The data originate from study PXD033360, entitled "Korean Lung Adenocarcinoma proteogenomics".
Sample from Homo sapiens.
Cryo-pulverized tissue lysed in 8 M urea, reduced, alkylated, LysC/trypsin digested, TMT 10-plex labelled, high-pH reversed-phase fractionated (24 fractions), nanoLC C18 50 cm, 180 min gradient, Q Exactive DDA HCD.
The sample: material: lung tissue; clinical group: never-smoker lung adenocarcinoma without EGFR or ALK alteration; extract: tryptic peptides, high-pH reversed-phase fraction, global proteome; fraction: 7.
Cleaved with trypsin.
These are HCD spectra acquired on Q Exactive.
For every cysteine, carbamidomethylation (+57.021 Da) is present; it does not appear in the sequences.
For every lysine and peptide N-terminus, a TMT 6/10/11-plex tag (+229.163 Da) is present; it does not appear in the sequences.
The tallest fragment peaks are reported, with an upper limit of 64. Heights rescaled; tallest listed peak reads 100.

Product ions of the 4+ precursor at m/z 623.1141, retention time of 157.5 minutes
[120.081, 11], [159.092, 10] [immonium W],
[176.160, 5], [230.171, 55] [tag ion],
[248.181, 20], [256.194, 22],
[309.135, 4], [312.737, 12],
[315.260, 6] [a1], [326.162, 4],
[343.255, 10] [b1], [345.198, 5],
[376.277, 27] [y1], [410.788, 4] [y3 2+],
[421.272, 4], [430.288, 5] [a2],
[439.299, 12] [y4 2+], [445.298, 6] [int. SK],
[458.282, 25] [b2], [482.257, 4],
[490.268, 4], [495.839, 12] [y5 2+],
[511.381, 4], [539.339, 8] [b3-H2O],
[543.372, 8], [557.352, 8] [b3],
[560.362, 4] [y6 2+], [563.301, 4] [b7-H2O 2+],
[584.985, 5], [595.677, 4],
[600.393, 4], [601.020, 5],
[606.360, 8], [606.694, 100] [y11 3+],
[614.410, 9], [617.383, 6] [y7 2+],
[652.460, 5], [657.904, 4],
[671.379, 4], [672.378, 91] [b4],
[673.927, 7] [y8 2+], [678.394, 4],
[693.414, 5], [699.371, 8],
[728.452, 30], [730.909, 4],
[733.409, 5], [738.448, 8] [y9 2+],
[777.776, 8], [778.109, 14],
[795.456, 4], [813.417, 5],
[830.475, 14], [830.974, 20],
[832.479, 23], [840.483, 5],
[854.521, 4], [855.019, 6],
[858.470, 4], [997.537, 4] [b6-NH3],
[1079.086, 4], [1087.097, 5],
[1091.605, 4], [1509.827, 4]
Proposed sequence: LDVDWRELNELGSKK
Estimated confidence: almost certain, 99%
Modifications: only the fixed ones
Calculated monoisotopic mass: 2488.4258 Da
Mass error: +0.6 ppm
Intensity explained: 55%
From protein: Complement C2 (C2, P06681)
Protein positions: 416-430